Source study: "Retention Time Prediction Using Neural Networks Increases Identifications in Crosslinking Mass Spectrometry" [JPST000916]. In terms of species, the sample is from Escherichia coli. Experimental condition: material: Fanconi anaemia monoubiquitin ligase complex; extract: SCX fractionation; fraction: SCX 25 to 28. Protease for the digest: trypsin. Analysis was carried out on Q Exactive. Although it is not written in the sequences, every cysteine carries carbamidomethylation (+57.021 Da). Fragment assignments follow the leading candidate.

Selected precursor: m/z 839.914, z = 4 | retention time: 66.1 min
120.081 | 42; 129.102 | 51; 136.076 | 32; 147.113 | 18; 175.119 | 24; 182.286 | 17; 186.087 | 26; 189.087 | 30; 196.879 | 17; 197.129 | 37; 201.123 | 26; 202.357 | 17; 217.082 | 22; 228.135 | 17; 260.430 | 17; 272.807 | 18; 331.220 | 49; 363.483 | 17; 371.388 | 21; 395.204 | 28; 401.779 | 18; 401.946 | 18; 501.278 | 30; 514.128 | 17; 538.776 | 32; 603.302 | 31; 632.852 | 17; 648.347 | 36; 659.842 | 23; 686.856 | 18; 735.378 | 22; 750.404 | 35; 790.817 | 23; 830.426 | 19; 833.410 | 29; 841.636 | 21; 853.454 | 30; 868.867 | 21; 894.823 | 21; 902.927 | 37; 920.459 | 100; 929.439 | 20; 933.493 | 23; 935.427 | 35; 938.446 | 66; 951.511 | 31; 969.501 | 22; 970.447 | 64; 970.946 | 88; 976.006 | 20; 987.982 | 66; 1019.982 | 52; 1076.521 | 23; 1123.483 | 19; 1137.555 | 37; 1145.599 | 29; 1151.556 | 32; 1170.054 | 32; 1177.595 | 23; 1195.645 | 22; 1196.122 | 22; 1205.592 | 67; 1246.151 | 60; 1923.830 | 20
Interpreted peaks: 120.08: immonium F; 175.12: y1; 331.22: y2; 501.28: b5; 538.78: b11++; 603.30: b12++; 648.35: b6; 659.84: b13++; 735.38: b7; 920.46: b9; 938.45: y17-CH4SO++; 970.45: y17++; 970.95: y17++ isotope; 987.98: y18-CH4SO++; 1019.98: y18++; 1076.52: y19++; 1177.60: a12; 1205.59: b12
Likeliest peptide: RGTSVFSGQVGELVASELCTVVDDGTM[Oxidation]VDRR
Probability correct: 0.90
Calculated monoisotopic mass: 3355.6137 Da
Share of listed intensity explained: 42%
Backbone bonds with an ion: 10 of 30
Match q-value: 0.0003
From protein: Metalloprotease TldD (tldD, P0AGG8)
Precursor neutral mass: 3355.627 Da